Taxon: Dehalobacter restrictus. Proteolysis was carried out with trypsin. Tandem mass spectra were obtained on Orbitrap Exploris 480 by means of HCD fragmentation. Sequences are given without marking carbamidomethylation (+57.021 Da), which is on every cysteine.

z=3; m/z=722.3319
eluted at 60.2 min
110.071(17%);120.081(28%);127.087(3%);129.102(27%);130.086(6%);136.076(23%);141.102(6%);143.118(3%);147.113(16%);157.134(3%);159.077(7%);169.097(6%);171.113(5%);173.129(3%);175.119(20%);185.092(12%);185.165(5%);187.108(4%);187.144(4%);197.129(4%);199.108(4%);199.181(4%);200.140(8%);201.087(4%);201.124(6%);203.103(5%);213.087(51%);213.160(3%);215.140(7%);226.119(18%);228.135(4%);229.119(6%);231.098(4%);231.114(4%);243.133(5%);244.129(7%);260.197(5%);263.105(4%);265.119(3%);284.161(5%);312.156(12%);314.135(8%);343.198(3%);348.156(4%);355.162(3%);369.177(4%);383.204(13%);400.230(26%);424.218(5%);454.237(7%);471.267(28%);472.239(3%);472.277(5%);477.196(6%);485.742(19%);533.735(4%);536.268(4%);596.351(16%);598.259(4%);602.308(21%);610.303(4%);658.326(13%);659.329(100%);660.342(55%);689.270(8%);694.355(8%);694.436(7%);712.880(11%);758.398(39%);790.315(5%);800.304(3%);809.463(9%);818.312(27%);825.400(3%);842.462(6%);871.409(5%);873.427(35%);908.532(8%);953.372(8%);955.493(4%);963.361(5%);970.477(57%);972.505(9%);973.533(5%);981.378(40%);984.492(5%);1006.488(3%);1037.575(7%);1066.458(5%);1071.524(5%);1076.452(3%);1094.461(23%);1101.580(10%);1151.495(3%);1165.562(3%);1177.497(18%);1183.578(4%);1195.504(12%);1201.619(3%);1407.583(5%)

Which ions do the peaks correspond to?
y1 = 175.119, y3 = 400.230, y4 = 471.267, y5 = 602.308, y6 = 659.329, y7 = 758.398, y8 = 873.427, y9 = 970.477, y9²⁺ = 485.742, y10 = 1071.524, y10²⁺ = 536.268, b2 = 159.077, b6 = 689.270, b7 = 818.312, b8 = 981.378, b9 = 1094.461, b10 = 1195.504, b10²⁺ = 598.259, b12 = 1407.583, y3-NH3 = 383.204, y4-NH3 = 454.237, b7-H2O = 800.304, b8-H2O = 963.361, b9-H2O = 1076.452, b10-H2O = 1177.497, a7 = 790.315, internal AP-CO = 141.102, internal AP = 169.097, internal TP-CO = 171.113, internal PD-CO = 185.092, internal IT-CO = 187.144, internal IT-H2O = 197.129, internal TP = 199.108, internal PD = 213.087, internal IT = 215.140, internal PQ = 226.119, internal FD = 263.105, internal PDV = 312.156, internal TPD = 314.135, internal PDVG = 369.177, imm H = 110.071, imm F = 120.081, imm Y = 136.076

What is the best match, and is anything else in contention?
1. TGMFDHEYITPDVGMAPQR | confident, 99%

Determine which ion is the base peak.
At m/z 659.329 the ion is y6, which denotes the last 6 residues (GMAPQR), charge 1+.

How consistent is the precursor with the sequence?
Expected m/z 722.3312; deviation +1.0 ppm.

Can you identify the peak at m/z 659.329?
m/z 659.329 corresponds to y6, i.e. the last 6 residues (GMAPQR), charge 1+.

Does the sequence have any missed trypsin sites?
Count: 0.